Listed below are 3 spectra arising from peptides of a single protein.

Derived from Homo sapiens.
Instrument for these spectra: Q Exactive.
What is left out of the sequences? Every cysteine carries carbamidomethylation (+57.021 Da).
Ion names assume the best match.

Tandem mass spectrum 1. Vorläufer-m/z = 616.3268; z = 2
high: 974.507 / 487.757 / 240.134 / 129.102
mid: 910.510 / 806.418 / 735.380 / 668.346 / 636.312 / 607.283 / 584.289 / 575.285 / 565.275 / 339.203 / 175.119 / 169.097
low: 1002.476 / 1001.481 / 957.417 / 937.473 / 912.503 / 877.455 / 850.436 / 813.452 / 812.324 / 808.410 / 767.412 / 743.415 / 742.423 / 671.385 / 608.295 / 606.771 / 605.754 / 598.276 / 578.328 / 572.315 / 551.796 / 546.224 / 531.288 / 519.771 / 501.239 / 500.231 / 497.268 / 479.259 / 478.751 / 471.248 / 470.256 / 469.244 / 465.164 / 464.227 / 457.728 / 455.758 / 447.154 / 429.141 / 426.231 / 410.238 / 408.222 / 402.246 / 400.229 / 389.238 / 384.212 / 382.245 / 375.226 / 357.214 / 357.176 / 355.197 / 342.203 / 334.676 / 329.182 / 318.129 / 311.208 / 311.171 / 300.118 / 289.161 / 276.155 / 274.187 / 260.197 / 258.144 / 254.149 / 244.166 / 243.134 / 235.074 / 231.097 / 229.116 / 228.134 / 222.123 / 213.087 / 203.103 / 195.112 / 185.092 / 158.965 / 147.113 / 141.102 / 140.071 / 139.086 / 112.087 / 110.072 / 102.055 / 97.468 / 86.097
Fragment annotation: 102.055 -> a1; 112.087 -> imm(R-NH3); 141.102 -> int(PA-CO); 169.097 -> int(PA); 175.119 -> y1; 240.134 -> b2-H2O; 258.144 -> b2; 339.203 -> int(PAAV); 355.197 -> b3; 400.229 -> y4-CH4SO; 408.222 -> b4-H2O; 410.238 -> int(PAAVA); 426.231 -> b4; 455.758 -> y10-CH4SO++; 464.227 -> y4; 478.751 -> y10-H2O++; 479.259 -> b5-H2O; 487.757 -> y10++; 497.268 -> b5; 565.275 -> y5; 572.315 -> y6-CH4SO; 578.328 -> b6-H2O; 636.312 -> y6; 671.385 -> y7-CH4SO; 735.380 -> y7; 742.423 -> y8-CH4SO; 743.415 -> y8-CH4SO iso1; 806.418 -> y8; 813.452 -> y9-CH4SO; 877.455 -> y9; 910.510 -> y10-CH4SO; 974.507 -> y10
Rank 1: EKPAAVATAM[Oxidation]AR
Confidence: very high, 99%

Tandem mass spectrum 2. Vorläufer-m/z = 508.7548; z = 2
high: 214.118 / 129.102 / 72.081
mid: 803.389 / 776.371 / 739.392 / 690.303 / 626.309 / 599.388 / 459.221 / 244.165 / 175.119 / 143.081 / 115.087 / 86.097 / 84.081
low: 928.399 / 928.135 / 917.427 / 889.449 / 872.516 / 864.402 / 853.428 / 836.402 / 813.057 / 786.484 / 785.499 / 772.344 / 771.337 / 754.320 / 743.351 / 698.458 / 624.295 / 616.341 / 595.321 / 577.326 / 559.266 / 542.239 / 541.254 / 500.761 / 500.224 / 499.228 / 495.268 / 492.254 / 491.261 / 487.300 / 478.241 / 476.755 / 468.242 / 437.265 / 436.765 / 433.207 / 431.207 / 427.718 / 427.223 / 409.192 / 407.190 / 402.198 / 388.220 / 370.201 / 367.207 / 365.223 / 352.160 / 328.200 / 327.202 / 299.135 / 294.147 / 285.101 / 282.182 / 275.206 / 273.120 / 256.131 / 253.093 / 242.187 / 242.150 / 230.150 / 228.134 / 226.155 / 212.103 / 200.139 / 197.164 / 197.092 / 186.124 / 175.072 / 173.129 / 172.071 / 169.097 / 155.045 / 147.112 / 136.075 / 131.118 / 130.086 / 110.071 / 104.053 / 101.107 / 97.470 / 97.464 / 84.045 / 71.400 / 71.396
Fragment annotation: 72.081 -> imm(V); 84.045 -> imm(Q-NH3); 84.081 -> imm(K-NH3); 86.097 -> imm(L/I); 101.107 -> imm(K); 104.053 -> imm(M); 110.071 -> imm(H); 129.102 -> y1-H2O; 130.086 -> y1-NH3; 147.112 -> y1; 186.124 -> a2; 197.092 -> b2-NH3; 214.118 -> b2; 230.150 -> y2-CH4SO; 294.147 -> y2; 327.202 -> b3; 328.200 -> b3 iso1; 367.207 -> y3-CH4SO; 370.201 -> y6-CH4SO++; 402.198 -> y6++; 427.223 -> y7-CH4SO++; 427.718 -> y7-CH4SO++ iso1; 431.207 -> y3; 459.221 -> y7++; 476.755 -> prec-CH4SO++; 495.268 -> y4-CH4SO; 541.254 -> y4-H2O; 542.239 -> y4-NH3; 559.266 -> y4; 626.309 -> y5-CH4SO; 690.303 -> y5; 739.392 -> y6-CH4SO; 803.389 -> y6; 853.428 -> y7-CH4SO; 917.427 -> y7
Rank 1: VNLMQHM[Oxidation]K
Confidence: very high, 99%

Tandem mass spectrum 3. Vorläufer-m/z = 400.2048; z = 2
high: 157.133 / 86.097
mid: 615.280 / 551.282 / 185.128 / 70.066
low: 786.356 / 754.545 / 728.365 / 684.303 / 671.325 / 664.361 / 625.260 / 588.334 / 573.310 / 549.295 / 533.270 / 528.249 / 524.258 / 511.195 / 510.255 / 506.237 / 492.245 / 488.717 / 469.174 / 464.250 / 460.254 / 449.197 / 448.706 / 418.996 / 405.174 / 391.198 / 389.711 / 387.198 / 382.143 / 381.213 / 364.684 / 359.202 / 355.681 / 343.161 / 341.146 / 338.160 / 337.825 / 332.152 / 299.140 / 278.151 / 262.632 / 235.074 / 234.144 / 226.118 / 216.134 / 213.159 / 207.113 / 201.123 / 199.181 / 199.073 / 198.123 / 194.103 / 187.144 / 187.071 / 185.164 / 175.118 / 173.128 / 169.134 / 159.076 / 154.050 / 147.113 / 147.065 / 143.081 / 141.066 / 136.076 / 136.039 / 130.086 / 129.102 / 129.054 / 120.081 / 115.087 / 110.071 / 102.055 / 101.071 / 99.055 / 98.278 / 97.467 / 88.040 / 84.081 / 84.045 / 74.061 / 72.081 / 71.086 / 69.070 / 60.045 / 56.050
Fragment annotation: 60.045 -> imm(S); 84.081 -> imm(K-NH3); 86.097 -> imm(L/I); 120.081 -> imm(F); 129.102 -> y1-H2O; 130.086 -> y1-NH3; 147.113 -> y1; 157.133 -> a2; 173.128 -> int(LS-CO); 185.128 -> b2; 201.123 -> int(LS); 216.134 -> y2-H2O; 234.144 -> y2; 235.074 -> int(SM[Oxidation]); 299.140 -> y5-H2O++; 355.681 -> y6-H2O++; 364.684 -> y6++; 381.213 -> y3; 382.143 -> int(SM[Oxidation]F); 391.198 -> prec-H2O++; 464.250 -> y4-CH4SO; 469.174 -> int(SM[Oxidation]FS); 528.249 -> y4; 551.282 -> y5-CH4SO; 615.280 -> y5; 664.361 -> y6-CH4SO; 728.365 -> y6
Rank 1: ALSM[Oxidation]FSK
Confidence: very high, 99%

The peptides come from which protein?
Fanconi anemia group I protein (FANCI, Q9NVI1).

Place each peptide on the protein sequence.
ALSMFSK (198-204), EKPAAVATAMAR (1231-1242), VNLMQHMK (1273-1280).

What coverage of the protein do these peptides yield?
The peptides cover 27 of the 1328 residues, i.e. 2%.